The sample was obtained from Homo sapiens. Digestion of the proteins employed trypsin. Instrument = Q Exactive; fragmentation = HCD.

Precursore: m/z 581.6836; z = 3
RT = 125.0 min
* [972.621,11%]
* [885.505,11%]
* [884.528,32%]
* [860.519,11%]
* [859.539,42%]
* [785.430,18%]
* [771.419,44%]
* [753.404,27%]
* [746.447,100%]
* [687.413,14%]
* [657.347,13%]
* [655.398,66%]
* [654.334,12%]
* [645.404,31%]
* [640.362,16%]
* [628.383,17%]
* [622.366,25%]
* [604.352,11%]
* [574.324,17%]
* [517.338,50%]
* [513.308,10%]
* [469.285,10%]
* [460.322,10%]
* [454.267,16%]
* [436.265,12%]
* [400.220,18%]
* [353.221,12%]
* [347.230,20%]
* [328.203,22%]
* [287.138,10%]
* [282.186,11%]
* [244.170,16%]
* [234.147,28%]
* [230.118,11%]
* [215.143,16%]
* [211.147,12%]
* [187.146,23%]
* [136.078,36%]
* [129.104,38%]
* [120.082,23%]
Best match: VPLAATSMLITQGLISK [very high]
PTMs: none
Chemical formula: C78H139N19O23S
Calculated mass: 1742.0012 Da
Precursor error: +15.9 ppm
Matched intensity: 62%
Backbone bonds with an ion: 9 of 16
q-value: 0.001
Taxon: Homo sapiens
Termini: one end was not made by the enzyme
Order not fixed by the main ion series: V1-S7, S16-K17
Fragment annotation: 746.45 [y7] | 517.34 [y5] | 771.42 [b8] | 859.54 [y8] | 129.10 [y1-H2O] | 645.40 [y6] | 234.15 [y2] | 753.40 [b8-H2O] | 622.37 [b7-H2O] | 187.15 [int(IT-CO)] | 347.23 [y3] | 628.38 [y6-NH3] | 640.36 [b7] | 454.27 [int(PLAAT)] | 215.14 [int(IT)] | 353.22 [int(PLAA)] | 211.15 [int(PL)] | 282.19 [int(PLA)] | 972.62 [y9] | 230.12 [int(TQ)] | 460.32 [y4] | 287.14 [int(TQG)]